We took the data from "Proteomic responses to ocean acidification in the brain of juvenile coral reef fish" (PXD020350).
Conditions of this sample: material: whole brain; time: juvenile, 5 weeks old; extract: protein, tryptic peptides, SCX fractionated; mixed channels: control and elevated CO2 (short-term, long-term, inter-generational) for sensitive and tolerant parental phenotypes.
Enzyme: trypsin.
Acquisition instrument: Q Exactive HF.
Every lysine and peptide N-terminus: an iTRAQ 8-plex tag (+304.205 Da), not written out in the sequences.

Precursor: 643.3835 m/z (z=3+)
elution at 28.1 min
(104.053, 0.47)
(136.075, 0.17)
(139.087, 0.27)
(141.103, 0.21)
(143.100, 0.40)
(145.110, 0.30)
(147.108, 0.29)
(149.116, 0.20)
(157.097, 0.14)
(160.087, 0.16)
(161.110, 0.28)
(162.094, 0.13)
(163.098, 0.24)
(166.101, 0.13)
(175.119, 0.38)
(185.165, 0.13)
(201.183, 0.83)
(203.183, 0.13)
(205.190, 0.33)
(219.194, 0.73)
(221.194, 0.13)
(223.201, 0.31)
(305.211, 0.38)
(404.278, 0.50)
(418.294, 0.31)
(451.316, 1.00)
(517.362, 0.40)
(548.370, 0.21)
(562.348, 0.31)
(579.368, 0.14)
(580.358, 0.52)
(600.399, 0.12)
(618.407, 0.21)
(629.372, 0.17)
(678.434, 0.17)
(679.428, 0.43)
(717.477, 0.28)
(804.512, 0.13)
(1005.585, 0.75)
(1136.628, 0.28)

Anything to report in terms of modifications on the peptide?
Yes. Mods: deamidation on Q12.

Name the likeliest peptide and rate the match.
VITVSSGGMLVQ[Deamidated]K
Probability correct: 0.98

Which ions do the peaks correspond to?
104.053 (imm. M), 305.211 (cleaved tag), 404.278 (b1), 451.316 (y1), 517.362 (b2), 562.348 (y2-H2O), 580.358 (y2), 600.399 (b3-H2O), 618.407 (b3), 679.428 (y3), 717.477 (b4), 804.512 (b5), 1005.585 (b8), 1136.628 (b9)

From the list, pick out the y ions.
y1, y2 and y3.